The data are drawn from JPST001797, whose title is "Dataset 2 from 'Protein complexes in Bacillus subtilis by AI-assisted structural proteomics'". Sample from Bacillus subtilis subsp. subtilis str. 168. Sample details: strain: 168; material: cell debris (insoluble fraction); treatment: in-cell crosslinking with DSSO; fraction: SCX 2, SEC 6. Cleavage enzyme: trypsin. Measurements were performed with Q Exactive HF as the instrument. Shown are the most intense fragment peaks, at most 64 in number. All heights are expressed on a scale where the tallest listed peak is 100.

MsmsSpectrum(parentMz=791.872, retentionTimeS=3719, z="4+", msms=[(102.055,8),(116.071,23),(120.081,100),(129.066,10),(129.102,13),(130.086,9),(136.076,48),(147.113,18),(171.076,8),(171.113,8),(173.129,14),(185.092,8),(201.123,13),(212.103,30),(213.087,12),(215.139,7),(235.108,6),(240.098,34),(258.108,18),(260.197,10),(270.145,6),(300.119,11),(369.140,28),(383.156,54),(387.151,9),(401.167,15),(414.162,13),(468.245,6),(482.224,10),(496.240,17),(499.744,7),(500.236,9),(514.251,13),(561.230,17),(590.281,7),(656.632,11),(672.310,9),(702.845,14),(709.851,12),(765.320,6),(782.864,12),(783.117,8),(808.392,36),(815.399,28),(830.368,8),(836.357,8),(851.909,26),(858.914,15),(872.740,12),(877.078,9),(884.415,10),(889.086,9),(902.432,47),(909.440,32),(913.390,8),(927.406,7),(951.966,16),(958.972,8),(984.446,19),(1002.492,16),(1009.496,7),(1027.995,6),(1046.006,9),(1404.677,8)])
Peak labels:
765.320: y6
836.357: y7 +A
984.446: y17^2
656.632: y17^3
171.113: b2 +IG
927.406: y16-NH3^2
102.055: imm. E
120.081: imm. F
136.076: imm. Y
ID: IGC[+71.0371]MIAATTTYPMTSKPEDVFAAM[+15.9949]ENER
Probability: 0.50
Close rivals: EAGLYDNSVIM[+15.9949]IYGDHNGISENHNRAMK (confidence 0.10); another sequence or form (confidence 0.40)